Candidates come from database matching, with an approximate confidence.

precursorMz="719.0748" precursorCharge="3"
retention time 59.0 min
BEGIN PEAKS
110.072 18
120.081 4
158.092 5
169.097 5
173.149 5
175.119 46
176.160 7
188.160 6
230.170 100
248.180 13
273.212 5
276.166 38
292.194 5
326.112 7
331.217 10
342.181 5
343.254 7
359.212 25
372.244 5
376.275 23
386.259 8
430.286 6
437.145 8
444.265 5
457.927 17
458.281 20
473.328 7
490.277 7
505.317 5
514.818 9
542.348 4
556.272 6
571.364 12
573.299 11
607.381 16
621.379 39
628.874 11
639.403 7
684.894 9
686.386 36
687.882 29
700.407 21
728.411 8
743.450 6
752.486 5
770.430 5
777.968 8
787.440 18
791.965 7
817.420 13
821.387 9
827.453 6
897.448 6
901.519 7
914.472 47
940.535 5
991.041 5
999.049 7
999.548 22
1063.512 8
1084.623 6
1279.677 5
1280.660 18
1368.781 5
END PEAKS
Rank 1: (tmt)-EVLESPK(tmt)PPFPAETR, secure, 99%
Mods: a TMT 6/10/11-plex tag on the N-terminus and a TMT 6/10/11-plex tag on K7 | Formula: C93[13C]8H161N21[15N]2O28 | Calculated monoisotopic mass: 2154.2090 Da | Error: -3.0 ppm | Share of listed intensity explained: 56% | Bonds covered: 10 of 14 | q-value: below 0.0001 | Protein match: SH3 and cysteine-rich domain-containing protein 3 (STAC3, F6XWB7) | Residues: 5-19 | Protein's organism: Equus caballus
Peak labels:
Imm-F 120.081
y1-NH3 158.092
int. PA 169.097
y1 175.119
cleaved tag 230.170
y2 276.166
a1 331.217
int. PPF 342.181
b1 359.212
a2 430.286
b2 458.281
int. SPK(tmt) 542.348
y5-NH3 556.272
b3 571.364
y5 573.299
b7++ 621.379
int. SPK(tmt)P 639.403
y10++ 684.894
b4 700.407
y11++ 728.411
b5 787.440
b10++ 791.965
y7 817.420
y8-NH3 897.448
y8 914.472
b13++ 940.535
y10 1368.781

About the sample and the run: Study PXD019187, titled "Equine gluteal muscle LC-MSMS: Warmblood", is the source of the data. Sample from Equus caballus. Sample conditions: strain: Warmblood; material: gluteus medius muscle; mixed groups: myofibrillar myopathy and control horses in one TMT10 set; extract: RIPA buffer protein extract, tryptic peptides. Proteolytic enzyme: trypsin. Which instrument? Q Exactive HF.